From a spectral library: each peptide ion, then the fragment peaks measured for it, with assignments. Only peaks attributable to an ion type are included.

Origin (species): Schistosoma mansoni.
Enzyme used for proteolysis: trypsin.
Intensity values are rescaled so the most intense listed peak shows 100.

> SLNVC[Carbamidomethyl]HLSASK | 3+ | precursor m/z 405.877
84.081 56 K-NH3 immonium
86.097 100 L/I immonium
87.056 11 N immonium
110.072 25 H immonium
129.103 58 y1-H2O
130.087 18 y1-NH3
133.043 8 C(cam) immonium
147.113 28 y1
173.128 49 a2
234.145 4 y2
392.214 5 y4
505.299 5 y5
642.354 4 y6
Posterior probability: 99%